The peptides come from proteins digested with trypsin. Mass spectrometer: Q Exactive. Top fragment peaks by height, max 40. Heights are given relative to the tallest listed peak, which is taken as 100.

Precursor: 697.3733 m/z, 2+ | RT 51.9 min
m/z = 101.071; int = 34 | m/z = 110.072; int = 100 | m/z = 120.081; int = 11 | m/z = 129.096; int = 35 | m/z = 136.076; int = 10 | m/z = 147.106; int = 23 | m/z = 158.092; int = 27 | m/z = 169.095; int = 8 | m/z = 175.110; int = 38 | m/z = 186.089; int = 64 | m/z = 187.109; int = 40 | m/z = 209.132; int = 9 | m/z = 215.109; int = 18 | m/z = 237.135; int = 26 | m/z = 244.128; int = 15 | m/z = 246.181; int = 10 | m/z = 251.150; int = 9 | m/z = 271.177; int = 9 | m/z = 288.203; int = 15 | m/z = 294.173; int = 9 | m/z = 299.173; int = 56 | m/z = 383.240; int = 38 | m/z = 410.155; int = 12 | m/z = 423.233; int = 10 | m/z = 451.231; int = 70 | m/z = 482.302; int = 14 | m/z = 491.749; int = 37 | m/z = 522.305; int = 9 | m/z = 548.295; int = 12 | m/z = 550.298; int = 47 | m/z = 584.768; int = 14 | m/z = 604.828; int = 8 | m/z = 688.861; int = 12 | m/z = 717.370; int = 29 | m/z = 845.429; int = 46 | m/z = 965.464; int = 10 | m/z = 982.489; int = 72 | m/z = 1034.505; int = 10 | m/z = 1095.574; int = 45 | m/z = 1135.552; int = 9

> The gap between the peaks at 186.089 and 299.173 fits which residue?
A residue mass of 113.084, that of leucine or isoleucine (L/I), matches the observed gap of 113.084.

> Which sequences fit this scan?
NAIIHQSNMPLR
Certainty: very high

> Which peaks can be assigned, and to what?
288.203,y2
717.370,y6
845.429,y7
982.489,y8
491.749,y8^2
1095.574,y9
548.295,y9^2
604.828,y10^2
186.089,b2
299.173,b3
965.464,y8-NH3
158.092,a2
271.177,a3
688.861,prec-NH3^2
251.150,int. IH
101.071,Imm-Q
110.072,Imm-H

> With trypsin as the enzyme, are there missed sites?
None.

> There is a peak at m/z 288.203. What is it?
For m/z 288.203, the assignment is y2: the last 2 residues (LR), charge 1+.

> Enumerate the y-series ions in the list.
y2, y6, y7, y8, y9 and y10.